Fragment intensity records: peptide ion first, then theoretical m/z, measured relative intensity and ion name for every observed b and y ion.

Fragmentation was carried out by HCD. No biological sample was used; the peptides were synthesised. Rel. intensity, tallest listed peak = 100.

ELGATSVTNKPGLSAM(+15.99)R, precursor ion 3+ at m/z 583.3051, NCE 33
175.119:26 y1+
243.134:23 b2+
297.157:6 y5++
300.155:14 b3+
371.193:28 b4+
374.195:16 y7++
393.191:4 y3+
438.242:11 y8++
480.223:8 y4+
495.263:11 y9++
545.787:41 y10++
559.272:4 b6+
593.308:6 y5+
595.322:33 y11++
638.838:55 y12++
650.329:13 y6+
689.361:49 y13++
724.880:11 y14++
747.382:100 y7+
753.391:51 y15++
759.388:8 b8+
875.477:9 y8+
989.520:6 y9+
1090.567:7 y10+

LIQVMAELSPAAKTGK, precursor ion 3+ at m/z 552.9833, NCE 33
147.113:30 y1+
204.134:13 y2+
227.175:43 b2+
305.182:15 y3+
336.706:56 y7++
355.234:23 b3+
380.222:6 y8++
433.277:12 y4+
454.302:7 b4+
501.285:5 y10++
504.314:12 y5+
536.803:18 y11++
575.351:16 y6+
602.324:29 y12++
651.858:29 y13++
656.380:7 b6+
672.404:100 y7+
715.887:19 y14++
759.436:60 y8+
772.429:16 y15++
785.423:20 b7+
872.520:28 y9+
1001.563:18 y10+
1072.600:13 y11+
1203.640:18 y12+

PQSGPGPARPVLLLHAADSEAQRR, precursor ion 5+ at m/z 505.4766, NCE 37
175.119:34 y1+
226.119:13 b2+
265.662:11 y4++
331.220:2 y2+
370.172:2 b4+
373.699:41 y6++
380.855:27 y10+++
418.550:9 y11+++
424.722:2 b9++
431.212:3 y7++
456.244:9 y12+++
466.731:13 y8++
467.225:6 b5+
493.939:19 y13+++
502.249:58 y9++
526.962:4 y14+++
530.316:6 y4+
559.313:22 y15+++
570.779:100 y10++
622.339:3 b19+++
627.321:80 y11++
683.863:73 y12++
740.405:96 y13++
746.390:28 y6+
789.939:36 y14++
838.466:36 y15++
848.437:9 b9+
861.417:3 y7+
932.454:5 y8+
1003.492:4 y9+
1140.550:2 y10+

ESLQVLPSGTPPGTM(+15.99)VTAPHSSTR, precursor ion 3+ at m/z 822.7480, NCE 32
175.119:4 y1+
217.082:5 b2+
294.148:4 y5++
330.166:3 b3+
363.199:3 y3+
450.231:4 y4+
458.225:12 b4+
557.293:11 b5+
587.290:2 y5+
670.377:3 b6+
679.330:10 y13++
684.342:24 y6+
727.856:100 y14++
755.379:8 y7+
778.380:3 y15++
856.427:9 y8+
898.933:17 y18++
955.475:8 y19++
955.496:8 y9+
1102.531:3 y10+
1260.600:2 y12+
1357.653:9 y13+
1454.706:11 y14+

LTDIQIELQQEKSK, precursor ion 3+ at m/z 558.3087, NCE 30
147.113:71 y1+
215.139:64 b2+
234.145:35 y2+
330.166:29 b3+
362.240:11 y3+
430.745:7 y7++
491.282:9 y4+
551.809:23 y9++
571.309:11 b5+
615.838:37 y10++
619.341:11 y5+
672.380:42 y11++
729.894:96 y12++
747.400:34 y6+
763.907:13 b13++
780.417:100 y13++
860.484:42 y7+
989.526:65 y8+
1102.610:39 y9+
1230.669:11 y10+

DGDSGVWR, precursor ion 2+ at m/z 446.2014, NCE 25
173.056:36 b2+
175.119:13 y1+
288.083:39 b3+
302.664:5 y5++
360.177:2 y6++
361.198:52 y2+
375.115:12 b4+
388.688:1 y7++
432.136:5 b5+
460.267:22 y3+
517.288:82 y4+
531.205:4 b6+
604.320:100 y5+
717.284:1 b7+
719.347:41 y6+
776.369:5 y7+

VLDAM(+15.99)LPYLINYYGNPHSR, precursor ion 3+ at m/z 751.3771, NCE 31
175.119:27 y1+
213.160:49 b2+
248.635:7 y4++
262.151:14 y2+
328.187:22 b3+
399.224:15 b4+
415.699:4 y7++
496.263:65 y4+
546.259:18 b5+
554.252:6 y9++
610.306:19 y5+
659.343:25 b6+
667.327:95 y6+
667.336:95 y11++
756.396:6 b7+
797.394:45 y13++
830.390:97 y7+
853.936:15 y14++
919.459:31 b8+
927.454:7 y15++
993.454:52 y8+
1020.486:9 y17++
1032.543:22 b9+
1107.497:100 y9+
1145.627:6 b10+
1220.581:42 y10+
1259.670:5 b11+
1333.665:20 y11+
1496.728:7 y12+
1593.781:40 y13+

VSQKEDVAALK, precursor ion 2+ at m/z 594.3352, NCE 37
147.113:100 y1+
187.108:20 b2+
260.197:57 y2+
331.234:35 y3+
402.271:39 y4+
437.256:12 y8++
501.340:34 y5+
544.801:46 y10++
572.304:7 b5+
616.366:38 y6+
687.331:31 b6+
745.409:91 y7+
786.399:19 b7+
857.436:12 b8+
873.504:93 y8+
928.473:14 b9+
1001.563:7 y9+
1088.595:8 y10+

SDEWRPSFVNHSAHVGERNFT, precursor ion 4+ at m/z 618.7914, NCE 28
120.066:11 y1+
203.066:64 b2+
480.238:17 y8++
537.278:8 y4+
550.918:10 b14+++
559.273:20 y10++
609.781:17 b10++
627.802:29 y11++
666.321:11 y5+
678.310:10 b11++
684.824:51 y12++
714.352:83 y18+++
723.342:100 y6+
734.358:27 y13++
757.367:100 y19+++
771.342:20 b6+
795.709:50 y20+++
807.892:11 y14++
822.410:37 y7+
825.874:23 b14++
858.374:13 b7+
899.935:8 y16++
959.469:17 y8+
1005.442:26 b8+
1030.506:8 y9+
1104.511:9 b9+
1117.538:15 y10+